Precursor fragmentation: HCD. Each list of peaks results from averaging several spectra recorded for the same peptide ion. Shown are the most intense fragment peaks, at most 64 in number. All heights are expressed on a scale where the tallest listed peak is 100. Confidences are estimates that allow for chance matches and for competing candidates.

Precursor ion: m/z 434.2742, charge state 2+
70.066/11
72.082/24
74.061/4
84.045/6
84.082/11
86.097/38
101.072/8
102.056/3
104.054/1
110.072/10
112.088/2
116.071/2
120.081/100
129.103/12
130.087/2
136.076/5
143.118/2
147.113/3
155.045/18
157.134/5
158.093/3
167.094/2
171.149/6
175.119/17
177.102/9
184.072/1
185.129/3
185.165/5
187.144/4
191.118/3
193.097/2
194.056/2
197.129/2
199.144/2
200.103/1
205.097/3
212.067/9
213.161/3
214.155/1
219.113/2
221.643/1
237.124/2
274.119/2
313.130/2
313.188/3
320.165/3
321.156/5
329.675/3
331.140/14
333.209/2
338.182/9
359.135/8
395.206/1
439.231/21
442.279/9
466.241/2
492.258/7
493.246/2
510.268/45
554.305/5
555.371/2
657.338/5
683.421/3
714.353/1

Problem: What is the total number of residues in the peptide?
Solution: A total of 8 residues.

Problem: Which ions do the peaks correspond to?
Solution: Imm-P (70.066), Imm-V (72.082), Imm-Q-NH3 (84.045), Imm-L/I (86.097), Imm-Q (101.072), Imm-R-NH3 (112.088), a2 (157.134), y1-NH3 (158.093), y1 (175.119), b2 (185.129), y4(2+) (221.643), b3 (313.188), y4 (442.279), y6 (683.421)

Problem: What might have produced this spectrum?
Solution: {"LAQLPVAR": "98%"}

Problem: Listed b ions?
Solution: b2 and b3.